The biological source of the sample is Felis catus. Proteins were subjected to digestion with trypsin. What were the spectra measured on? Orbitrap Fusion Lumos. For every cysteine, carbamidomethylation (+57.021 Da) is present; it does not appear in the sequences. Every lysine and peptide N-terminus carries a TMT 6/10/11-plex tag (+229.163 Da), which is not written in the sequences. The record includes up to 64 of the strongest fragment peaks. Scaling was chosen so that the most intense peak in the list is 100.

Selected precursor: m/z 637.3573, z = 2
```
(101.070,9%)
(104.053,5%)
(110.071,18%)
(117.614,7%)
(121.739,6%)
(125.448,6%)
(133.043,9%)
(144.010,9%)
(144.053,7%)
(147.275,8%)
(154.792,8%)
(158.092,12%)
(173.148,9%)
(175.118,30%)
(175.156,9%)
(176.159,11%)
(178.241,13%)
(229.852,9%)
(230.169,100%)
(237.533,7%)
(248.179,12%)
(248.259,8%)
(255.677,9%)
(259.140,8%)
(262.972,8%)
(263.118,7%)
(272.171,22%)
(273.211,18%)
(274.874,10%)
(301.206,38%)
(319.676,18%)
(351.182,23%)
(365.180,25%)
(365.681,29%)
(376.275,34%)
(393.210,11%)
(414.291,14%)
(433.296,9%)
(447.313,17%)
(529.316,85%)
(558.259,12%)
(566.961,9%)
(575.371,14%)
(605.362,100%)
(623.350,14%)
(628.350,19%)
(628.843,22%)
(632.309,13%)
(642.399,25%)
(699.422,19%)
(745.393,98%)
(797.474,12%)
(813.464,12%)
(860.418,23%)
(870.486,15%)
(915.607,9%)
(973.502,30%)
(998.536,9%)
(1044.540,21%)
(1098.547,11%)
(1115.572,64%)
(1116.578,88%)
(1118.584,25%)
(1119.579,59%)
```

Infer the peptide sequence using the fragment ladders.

Charge 2+ and m/z 637.3573 put the neutral mass of the precursor at 1272.700 Da.

Start at 19.018 (water plus a proton) and follow the y series from the C-terminus:
y1 175.118: +156.100 = R
y ion 632.309: +457.191 = a gap (residues unknown)
y ion 745.393: +113.084 = L/I
y ion 860.418: +115.025 = D
y ion 973.502: +113.084 = L/I
From: last y ion; to: whole peptide (MH+); difference: 300.21 = A with the terminal +229.16

For the b series, read from the N-terminus and start from a proton (1.007):
b1 301.206: +300.199 = A with the terminal +229.16
b2 414.291: +113.085 = L/I
b3 529.316: +115.025 = D
b4 642.399: +113.083 = L/I
b5 699.422: +57.023 = G
b6 813.464: +114.042 = N
b7 870.486: +57.022 = G
b8 998.536: +128.050 = Q
What remains between the final b ion and the whole peptide (MH+, less water)? 257.16 = a gap that fits R + T (order open)

Given the precursor mass, the b ion at 998.536 and the y ion at 175.118 break bonds that are 101.06 apart: T

For the matched peptide, AIDLGNGQTR, the calculated mass is 1272.699 Da. The steps do not tell L from I, so the letters chosen there are not shown by the ladders.

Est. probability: 99%
Matched peaks: [(101.070, "immonium Q"), (158.092, "y1-NH3"), (175.118, "y1"), (230.169, "intact tag"), (259.140, "y2-NH3"), (273.211, "a1"), (301.206, "b1"), (414.291, "b2"), (529.316, "b3"), (558.259, "y5-NH3"), (628.350, "prec-H2O(2+)"), (628.843, "prec-NH3(2+)"), (632.309, "y6"), (642.399, "b4"), (699.422, "b5"), (745.393, "y7"), (813.464, "b6"), (860.418, "y8"), (870.486, "b7"), (973.502, "y9"), (998.536, "b8")]